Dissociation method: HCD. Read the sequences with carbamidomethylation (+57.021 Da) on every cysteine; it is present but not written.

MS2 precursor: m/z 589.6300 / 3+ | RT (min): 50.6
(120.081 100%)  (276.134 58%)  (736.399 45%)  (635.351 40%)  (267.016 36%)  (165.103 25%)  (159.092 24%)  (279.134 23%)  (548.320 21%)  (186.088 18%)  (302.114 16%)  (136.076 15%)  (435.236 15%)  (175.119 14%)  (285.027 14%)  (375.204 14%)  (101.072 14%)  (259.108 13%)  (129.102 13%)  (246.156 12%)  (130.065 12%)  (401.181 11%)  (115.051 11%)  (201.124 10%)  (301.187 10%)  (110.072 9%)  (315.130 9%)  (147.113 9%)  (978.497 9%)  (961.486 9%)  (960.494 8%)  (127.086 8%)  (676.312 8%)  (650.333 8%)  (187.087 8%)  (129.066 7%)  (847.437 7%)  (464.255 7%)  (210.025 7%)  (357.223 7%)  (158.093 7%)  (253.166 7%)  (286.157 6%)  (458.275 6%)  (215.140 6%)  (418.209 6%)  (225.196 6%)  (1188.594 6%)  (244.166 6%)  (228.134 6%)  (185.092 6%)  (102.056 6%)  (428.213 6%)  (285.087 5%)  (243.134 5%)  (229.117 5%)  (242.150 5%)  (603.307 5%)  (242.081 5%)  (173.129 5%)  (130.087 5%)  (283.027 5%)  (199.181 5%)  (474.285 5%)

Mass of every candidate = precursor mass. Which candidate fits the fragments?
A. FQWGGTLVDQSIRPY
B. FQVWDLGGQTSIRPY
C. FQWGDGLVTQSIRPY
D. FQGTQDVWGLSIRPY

Which one? B, FQVWDLGGQTSIRPY. Series b and y, matched ions: 5 for A, 9 for B, 5 for C and 5 for D.

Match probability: 90%
Labelled peaks:
- 279.134: y(2)
- 435.236: y(3)
- 548.320: y(4)
- 635.351: y(5)
- 736.399: y(6)
- 978.497: y(9)
- 276.134: b(2)
- 375.204: b(3)
- 676.312: b(5)
- 418.209: y(3)-NH3
- 847.437: y(7)-NH3
- 960.494: y(9)-H2O
- 1188.594: y(11)-H2O
- 259.108: b(2)-NH3
- 115.051: internal GG
- 158.093: internal GQ-CO
- 173.129: internal SI-CO
- 186.088: internal GQ
- 201.124: internal SI
- 228.134: internal QV
- 229.117: internal DL
- 286.157: internal VW
- 302.114: internal WD
- 357.223: internal SIR
- 401.181: internal VWD
- 458.275: internal TSIR
- 101.072: Imm-Q
- 120.081: Imm-F
- 136.076: Imm-Y
- 159.092: Imm-W